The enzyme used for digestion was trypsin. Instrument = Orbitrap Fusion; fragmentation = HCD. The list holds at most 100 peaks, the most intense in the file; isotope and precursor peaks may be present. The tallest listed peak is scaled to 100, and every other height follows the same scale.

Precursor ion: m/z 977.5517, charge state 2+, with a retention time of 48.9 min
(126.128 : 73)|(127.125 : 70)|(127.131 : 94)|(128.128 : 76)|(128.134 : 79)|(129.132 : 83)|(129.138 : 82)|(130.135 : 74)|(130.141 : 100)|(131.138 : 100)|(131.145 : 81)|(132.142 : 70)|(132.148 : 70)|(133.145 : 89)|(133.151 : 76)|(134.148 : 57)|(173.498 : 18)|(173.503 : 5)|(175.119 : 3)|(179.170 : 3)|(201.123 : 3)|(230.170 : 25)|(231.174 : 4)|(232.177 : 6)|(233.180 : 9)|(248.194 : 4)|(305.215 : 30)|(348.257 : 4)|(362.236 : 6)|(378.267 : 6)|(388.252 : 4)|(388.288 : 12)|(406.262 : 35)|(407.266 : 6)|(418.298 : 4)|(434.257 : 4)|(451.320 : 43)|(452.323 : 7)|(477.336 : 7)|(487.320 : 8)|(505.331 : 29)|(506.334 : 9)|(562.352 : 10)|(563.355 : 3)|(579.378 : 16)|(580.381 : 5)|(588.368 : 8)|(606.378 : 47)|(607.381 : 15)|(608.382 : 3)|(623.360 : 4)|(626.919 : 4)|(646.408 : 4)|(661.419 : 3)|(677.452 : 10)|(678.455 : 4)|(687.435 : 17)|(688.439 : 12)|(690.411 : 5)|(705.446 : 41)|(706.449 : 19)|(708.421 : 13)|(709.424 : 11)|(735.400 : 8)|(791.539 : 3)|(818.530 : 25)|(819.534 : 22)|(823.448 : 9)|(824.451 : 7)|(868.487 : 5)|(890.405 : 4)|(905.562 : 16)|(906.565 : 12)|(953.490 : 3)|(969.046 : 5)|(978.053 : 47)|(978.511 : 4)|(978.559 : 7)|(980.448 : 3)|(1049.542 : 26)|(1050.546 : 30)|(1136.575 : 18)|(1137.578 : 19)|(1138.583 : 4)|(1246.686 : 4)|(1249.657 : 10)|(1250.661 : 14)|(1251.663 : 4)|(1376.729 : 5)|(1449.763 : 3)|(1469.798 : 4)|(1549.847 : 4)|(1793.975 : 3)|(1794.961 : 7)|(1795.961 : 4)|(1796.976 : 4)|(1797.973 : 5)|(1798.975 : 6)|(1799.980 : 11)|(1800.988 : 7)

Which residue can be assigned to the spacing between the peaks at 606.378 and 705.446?
Between the peaks lies a gap of 99.068, matching valine (V), for which the residue mass is 99.068.

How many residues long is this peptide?
A total of 12 residues.

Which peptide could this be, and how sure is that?
  [+304.2071]-TVTVISPEDEQK[+304.2071]: 99%

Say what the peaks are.
y1 451.320; y2 579.378; y3 708.421; y4 823.448; y6 1049.542; y7 1136.575; y8 1249.657; y10 1449.763; b1 406.262; b2 505.331; b3 606.378; b4 705.446; b5 818.530; b6 905.562; b9 1246.686; y2-17 562.352; y3-18 690.411; b2-18 487.320; b3-18 588.368; b4-18 687.435; a1 378.267; a2 477.336; a4 677.452; prec-17^2+ 969.046; internal-VT 201.123; intact tag 305.215; reporter ion 126.128; reporter ion 127.125; reporter ion 127.131; reporter ion 128.128; reporter ion 128.134; reporter ion 129.132; reporter ion 129.138; reporter ion 130.135; reporter ion 130.141; reporter ion 131.138; reporter ion 131.145; reporter ion 132.142; reporter ion 132.148; reporter ion 133.145; reporter ion 133.151; reporter ion 134.148; b1 isotope 407.266; y1 isotope 452.323; b2 isotope 506.334; y2-17 isotope 563.355; y2 isotope 580.381; b3 isotope 607.381; b3 2nd isotope 608.382; a4 isotope 678.455; b4-18 isotope 688.439; b4 isotope 706.449; y3 isotope 709.424; b5 isotope 819.534; y4 isotope 824.451; b6 isotope 906.565; y6 isotope 1050.546; y7 isotope 1137.578; y7 2nd isotope 1138.583; y8 isotope 1250.661; y8 2nd isotope 1251.663

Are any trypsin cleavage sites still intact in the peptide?
None.

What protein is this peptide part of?
SBF1/SBF2 domain-containing protein (6430548M08Rikl, A6IZL7), residues 270 to 281.

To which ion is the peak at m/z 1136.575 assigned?
The peak at m/z 1136.575 comes from y7, that is, the last 7 residues (SPEDEQK), charge 1+.